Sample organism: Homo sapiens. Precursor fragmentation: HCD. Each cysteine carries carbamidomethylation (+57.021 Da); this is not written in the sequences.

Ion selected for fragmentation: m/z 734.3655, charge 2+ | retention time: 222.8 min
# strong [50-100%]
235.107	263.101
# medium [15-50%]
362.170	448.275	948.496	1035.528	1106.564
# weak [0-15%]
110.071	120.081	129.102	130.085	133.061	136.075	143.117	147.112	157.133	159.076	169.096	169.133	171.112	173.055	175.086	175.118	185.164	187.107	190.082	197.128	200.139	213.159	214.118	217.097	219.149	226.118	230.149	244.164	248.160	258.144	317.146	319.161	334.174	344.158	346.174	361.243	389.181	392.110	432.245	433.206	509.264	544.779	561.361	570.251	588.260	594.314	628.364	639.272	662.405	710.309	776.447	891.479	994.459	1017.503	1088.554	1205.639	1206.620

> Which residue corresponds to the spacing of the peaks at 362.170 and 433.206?
Gap 71.036: alanine (A), residue mass 71.037.

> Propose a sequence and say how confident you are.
{"DFVASGDNTLSITK": "firm, 99%"}

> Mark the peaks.
  263.101 b2
  235.107 a2
  362.170 b3
  1106.564 y11
  1035.528 y10
  948.496 y9
  448.275 y4
  248.160 y2
  129.102 y1-18
  120.081 F immonium
  147.112 y1
  776.447 y7
  433.206 b4
  143.117 internal VA-28
  171.112 internal VA
  361.243 y3
  1088.554 y11-18
  1205.639 y12
  891.479 y8
  173.055 internal GD
  561.361 y5
  130.085 y1-17
  594.314 y12-18^2+
  159.076 internal AS
  662.405 y6
  258.144 internal VAS
  544.779 y11-18^2+
  344.158 b3-18
  509.264 y10-18^2+
  230.149 y2-18
  334.174 a3

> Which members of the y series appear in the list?
y1, y2, y3, y4, y5, y6, y7, y8, y9, y10, y11 and y12.

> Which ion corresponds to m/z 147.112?
m/z 147.112, ion y1, the last residue (K), charge 1+.

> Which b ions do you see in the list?
b2, b3 and b4.